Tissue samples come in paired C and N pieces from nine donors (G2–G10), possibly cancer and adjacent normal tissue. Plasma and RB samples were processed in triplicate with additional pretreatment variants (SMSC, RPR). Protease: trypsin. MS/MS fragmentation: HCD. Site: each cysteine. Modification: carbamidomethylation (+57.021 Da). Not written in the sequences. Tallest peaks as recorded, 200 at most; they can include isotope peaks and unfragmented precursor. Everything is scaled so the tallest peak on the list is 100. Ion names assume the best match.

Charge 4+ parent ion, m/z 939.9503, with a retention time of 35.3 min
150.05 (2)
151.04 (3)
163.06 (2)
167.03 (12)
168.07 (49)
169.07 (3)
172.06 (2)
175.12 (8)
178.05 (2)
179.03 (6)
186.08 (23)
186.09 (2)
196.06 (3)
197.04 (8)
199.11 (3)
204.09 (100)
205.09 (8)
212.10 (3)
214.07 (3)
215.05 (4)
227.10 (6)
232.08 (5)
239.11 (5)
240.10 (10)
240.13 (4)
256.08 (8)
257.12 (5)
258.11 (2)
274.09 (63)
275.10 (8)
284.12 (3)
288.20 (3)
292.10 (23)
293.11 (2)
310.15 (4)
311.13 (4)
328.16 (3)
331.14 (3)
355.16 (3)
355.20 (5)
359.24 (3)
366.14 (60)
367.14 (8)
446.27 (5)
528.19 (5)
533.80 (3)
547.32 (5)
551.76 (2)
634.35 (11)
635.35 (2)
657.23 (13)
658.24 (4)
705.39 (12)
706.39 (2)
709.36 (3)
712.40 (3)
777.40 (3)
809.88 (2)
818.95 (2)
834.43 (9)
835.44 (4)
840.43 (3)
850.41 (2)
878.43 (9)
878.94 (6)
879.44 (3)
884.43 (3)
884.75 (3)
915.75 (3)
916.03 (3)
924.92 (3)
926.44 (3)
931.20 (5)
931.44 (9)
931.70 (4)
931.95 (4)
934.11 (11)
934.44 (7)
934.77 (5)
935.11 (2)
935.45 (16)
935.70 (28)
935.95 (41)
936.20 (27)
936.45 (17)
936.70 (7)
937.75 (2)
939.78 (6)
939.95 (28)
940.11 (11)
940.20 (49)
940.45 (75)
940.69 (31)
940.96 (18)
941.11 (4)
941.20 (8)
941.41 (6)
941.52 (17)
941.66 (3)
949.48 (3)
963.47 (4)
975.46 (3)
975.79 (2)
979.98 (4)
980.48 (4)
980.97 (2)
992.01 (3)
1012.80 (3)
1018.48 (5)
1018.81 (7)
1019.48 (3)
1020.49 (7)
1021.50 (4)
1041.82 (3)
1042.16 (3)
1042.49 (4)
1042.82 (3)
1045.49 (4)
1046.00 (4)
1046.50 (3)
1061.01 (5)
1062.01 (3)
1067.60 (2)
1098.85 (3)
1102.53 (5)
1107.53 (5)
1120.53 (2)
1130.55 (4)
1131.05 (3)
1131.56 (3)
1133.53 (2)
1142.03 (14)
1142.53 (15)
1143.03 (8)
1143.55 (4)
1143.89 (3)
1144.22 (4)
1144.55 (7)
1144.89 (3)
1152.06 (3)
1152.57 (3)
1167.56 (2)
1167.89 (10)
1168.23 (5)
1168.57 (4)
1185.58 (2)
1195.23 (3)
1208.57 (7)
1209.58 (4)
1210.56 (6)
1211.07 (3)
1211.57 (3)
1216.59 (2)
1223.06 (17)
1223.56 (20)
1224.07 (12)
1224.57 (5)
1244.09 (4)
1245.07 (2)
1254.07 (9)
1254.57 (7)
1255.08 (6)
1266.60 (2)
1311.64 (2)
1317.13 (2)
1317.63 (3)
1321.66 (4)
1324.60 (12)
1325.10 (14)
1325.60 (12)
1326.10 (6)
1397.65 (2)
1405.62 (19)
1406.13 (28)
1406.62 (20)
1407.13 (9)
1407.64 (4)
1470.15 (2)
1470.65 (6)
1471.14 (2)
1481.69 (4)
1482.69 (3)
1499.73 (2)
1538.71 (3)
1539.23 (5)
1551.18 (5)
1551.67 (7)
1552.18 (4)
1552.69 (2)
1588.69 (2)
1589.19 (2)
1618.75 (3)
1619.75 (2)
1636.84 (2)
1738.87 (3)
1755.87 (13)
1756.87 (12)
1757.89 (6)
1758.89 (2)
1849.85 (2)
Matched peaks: 175.12 y1 +R; 288.20 y2 +L; 359.24 y3 +A; 446.27 y4 +S; 547.32 y5 +T; 634.35 y6 +S; 705.39 y7 +A; 834.43 y8 +E; 963.47 y9 +E; 1020.49 y10 +G; 1107.53 y11 +S; 1208.57 y12 +T; 1321.66 y13 +L; 1481.69 y14 +C; 1618.75 y15 +H; 809.88 y15^2+; 924.92 y17^2+ +TE; 1045.49 y19^2+ +LQ; 1130.55 y21^2+ +GL; 1210.56 y22^2+ +C; 1254.07 y23^2+ +S; 931.44 y26^3+ +ATL; 1167.56 y33^3+; 257.12 b2 +QQ; 328.16 b3 +A; 850.41 b23^3+; 1397.65 b26^2+ +TSG; 1041.82 b29^3+ +EEA; 1133.53 b32^3+ +STS; 1245.07 y23-H2O^2+; 239.11 b2-H2O; 240.10 b2-NH3; 310.15 b3-H2O; 311.13 b3-NH3; 1120.53 b11-NH3; 1061.01 b20-H2O^2+; 1266.60 b23-NH3^2+; 1317.13 b24-NH3^2+; 935.45 precursor-H2O^4+; 935.70 precursor-NH3^4+; 939.95 precursor^4+; 258.11 internal GEA; 284.12 internal PGE; 331.14 internal CGL; 355.16 internal PGEA; 355.20 internal PEK; 635.35 y6 iso1; 706.39 y7 iso1; 835.44 y8 iso1; 935.95 precursor-NH3^4+ iso1; 936.20 precursor-NH3^4+ iso2; 936.45 precursor-NH3^4+ iso3; 940.20 precursor^4+ iso1; 940.45 precursor^4+ iso2; 940.69 precursor^4+ iso3; 1021.50 y10 iso1; 1042.16 b29^3+ iso1; 1042.49 b29^3+ iso2; 1042.82 b29^3+ iso3; 1046.00 y19^2+ iso1; 1046.50 y19^2+ iso2; 1131.05 y21^2+ iso1; 1209.58 y12 iso1; 1211.07 y22^2+ iso1; 1211.57 y22^2+ iso2; 1254.57 y23^2+ iso1; 1255.08 y23^2+ iso2; 1317.63 b24-NH3^2+ iso1; 1482.69 y14 iso1; 1619.75 y15 iso1
Sequence: QQAPEKPGEATLSCGLLQTEHCLTSGEEASTSALR (0.99)
PTMs: only the fixed ones; Elemental formula: C154H254N46O59S2; Calculated monoisotopic mass: 3755.7731 Da; Precursor error: -0.3 ppm; Matched intensity: 36%; Order taken from the database: P4-E9, A10-L12, G15-L16, L17-Q18, T19-E20